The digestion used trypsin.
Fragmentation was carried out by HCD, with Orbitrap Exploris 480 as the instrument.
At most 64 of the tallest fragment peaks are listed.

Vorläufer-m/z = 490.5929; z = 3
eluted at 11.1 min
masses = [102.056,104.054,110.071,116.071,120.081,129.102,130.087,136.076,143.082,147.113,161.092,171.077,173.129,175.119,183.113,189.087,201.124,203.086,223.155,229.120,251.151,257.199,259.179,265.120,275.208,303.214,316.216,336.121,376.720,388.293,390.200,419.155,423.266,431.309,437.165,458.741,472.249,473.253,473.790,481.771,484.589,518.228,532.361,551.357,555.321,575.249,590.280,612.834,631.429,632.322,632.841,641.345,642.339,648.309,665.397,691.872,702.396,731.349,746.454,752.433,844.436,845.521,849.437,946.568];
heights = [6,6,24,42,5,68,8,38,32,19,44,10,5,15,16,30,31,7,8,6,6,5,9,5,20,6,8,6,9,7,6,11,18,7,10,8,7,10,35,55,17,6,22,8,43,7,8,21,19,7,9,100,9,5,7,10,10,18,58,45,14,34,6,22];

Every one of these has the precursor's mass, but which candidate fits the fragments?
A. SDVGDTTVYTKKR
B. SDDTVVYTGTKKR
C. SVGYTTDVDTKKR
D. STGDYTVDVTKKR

D = STGDYTVDVTKKR. b and y ion matches: 5 for A, 5 for B, 8 for C and 16 for D.

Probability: 99%
Peaks accounted for:
m/z 175.12: y1 +R
m/z 303.21: y2 +K
m/z 431.31: y3 +K
m/z 532.36: y4 +T
m/z 631.43: y5 +V
m/z 316.22: y5²⁺
m/z 746.45: y6 +D
m/z 845.52: y7 +V
m/z 423.27: y7²⁺
m/z 946.57: y8 +T
m/z 473.79: y8²⁺
m/z 555.32: y9²⁺ +Y
m/z 612.83: y10²⁺ +D
m/z 641.35: y11²⁺ +G
m/z 691.87: y12²⁺ +T
m/z 189.09: b2 +ST
m/z 171.08: b2-H2O
m/z 161.09: a2
m/z 484.59: p-H2O³⁺
m/z 173.13: TV-CO internal
m/z 183.11: TV-H2O internal
m/z 201.12: TV internal
m/z 257.20: KK internal
m/z 265.12: YT internal
m/z 336.12: GDY internal
m/z 437.17: TGDY internal
m/z 136.08: immonium Y